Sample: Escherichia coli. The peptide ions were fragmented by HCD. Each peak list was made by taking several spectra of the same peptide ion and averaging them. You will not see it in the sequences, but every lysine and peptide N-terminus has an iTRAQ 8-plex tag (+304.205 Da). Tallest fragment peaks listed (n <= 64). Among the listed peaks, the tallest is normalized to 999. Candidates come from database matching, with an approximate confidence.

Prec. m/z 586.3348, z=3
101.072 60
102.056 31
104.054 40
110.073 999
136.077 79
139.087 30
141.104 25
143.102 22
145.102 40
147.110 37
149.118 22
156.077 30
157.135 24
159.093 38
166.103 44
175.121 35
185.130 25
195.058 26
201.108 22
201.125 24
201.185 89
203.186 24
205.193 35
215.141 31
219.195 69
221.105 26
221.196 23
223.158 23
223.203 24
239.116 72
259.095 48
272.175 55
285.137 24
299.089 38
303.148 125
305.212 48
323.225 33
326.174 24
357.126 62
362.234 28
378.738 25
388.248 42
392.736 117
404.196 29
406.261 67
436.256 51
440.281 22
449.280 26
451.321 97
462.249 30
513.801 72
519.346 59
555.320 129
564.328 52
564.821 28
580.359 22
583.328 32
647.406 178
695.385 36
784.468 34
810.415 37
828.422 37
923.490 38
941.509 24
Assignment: TLQHIETLITHF
Certainty: 99%
Mods: only the fixed ones; Molecular formula: C74[13C]7H129N20[15N]O22; Theoretical neutral mass: 1755.9826 Da; Cleavages seen: 9 of 11; From protein: NADH-quinone oxidoreductase subunit C/D (nuoC, P33599); Protein's organism: Escherichia coli
Fragment matches: 101.072 -> Q immonium; 102.056 -> E immonium; 110.073 -> H immonium; 215.141 -> int. TL; 221.105 -> int. TH-H2O; 239.116 -> int. TH; 285.137 -> y2-H2O; 303.148 -> y2; 305.212 -> cleaved tag; 392.736 -> b4++; 404.196 -> y3; 406.261 -> b1; 440.281 -> b5-H2O++; 449.280 -> b5++; 513.801 -> b6++; 519.346 -> b2; 555.320 -> b7-H2O++; 564.328 -> b7++; 564.821 -> b7++ M+1; 647.406 -> b3; 784.468 -> b4